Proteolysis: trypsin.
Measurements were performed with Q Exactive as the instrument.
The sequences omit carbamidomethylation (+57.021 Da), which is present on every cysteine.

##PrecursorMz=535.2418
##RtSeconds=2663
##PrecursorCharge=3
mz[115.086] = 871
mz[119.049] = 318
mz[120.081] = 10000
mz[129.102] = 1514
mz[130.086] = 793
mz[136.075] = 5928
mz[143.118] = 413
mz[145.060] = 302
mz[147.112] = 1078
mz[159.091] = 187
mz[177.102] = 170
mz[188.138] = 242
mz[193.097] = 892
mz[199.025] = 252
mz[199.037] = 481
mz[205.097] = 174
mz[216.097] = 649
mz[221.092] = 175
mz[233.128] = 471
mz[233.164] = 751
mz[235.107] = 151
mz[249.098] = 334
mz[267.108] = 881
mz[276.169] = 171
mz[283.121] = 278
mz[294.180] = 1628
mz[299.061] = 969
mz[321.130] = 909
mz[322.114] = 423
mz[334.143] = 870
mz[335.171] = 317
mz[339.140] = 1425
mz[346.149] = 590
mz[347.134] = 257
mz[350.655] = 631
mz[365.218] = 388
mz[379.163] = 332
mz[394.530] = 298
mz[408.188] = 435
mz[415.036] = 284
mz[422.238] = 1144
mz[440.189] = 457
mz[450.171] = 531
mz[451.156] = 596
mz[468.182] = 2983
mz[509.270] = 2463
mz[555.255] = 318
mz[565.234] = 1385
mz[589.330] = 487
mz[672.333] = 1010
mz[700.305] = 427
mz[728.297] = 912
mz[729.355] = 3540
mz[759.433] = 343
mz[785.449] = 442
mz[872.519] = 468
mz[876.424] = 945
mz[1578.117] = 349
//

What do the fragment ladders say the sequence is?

The precursor sits at m/z 535.2418 with charge 3+, so the neutral mass is 1602.704 Da.

y ions: C-terminus first, starting mass water plus a proton (19.018):
y1 147.112: +128.094 = K
y2 294.180: +147.068 = F
y3 365.218: +71.038 = A
y4 422.238: +57.020 = G
y5 509.270: +87.032 = S
y6 672.333: +163.063 = Y
y7 729.355: +57.022 = G
y8 876.424: +147.069 = F
Interval from the last y ion to the full peptide (MH+): 727.29 = an unread stretch

The b series goes from the N-terminus, and its starting value is a proton (1.007):
b? 339.140: +338.133 = an unread stretch
b? 468.182: +129.042 = E
b? 565.234: +97.052 = P
b? 728.297: +163.063 = Y

Together the steps give <gap 338.133>EPYFGYSGAFK, with each open stretch written as its mass.

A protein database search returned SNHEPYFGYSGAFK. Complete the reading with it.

338.133 = SNH (calculated 338.134)
Whole peptide: calculated 1602.710 Da, measured 1602.704.

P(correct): 99%
Assignments: {"120.081": "F immonium", "136.075": "Y immonium", "729.355": "y7", "468.182": "b4", "509.270": "y5", "294.180": "y2", "129.102": "y1-H2O", "339.140": "b3", "565.234": "b5", "422.238": "y4", "147.112": "y1", "672.333": "y6", "876.424": "y8", "728.297": "b6", "321.130": "b3-H2O", "193.097": "internal-GY-CO", "267.108": "internal-HE", "130.086": "y1-NH3", "216.097": "internal-SGA", "451.156": "b4-NH3", "450.171": "b4-H2O", "440.189": "a4", "408.188": "internal-PYF", "700.305": "a6", "322.114": "b3-NH3", "365.218": "y3", "249.098": "internal-HE-H2O", "379.163": "internal-YSGA", "145.060": "internal-SG", "283.121": "b5 2+", "221.092": "internal-GY", "205.097": "internal-FG", "276.169": "y2-H2O", "177.102": "internal-FG-CO"}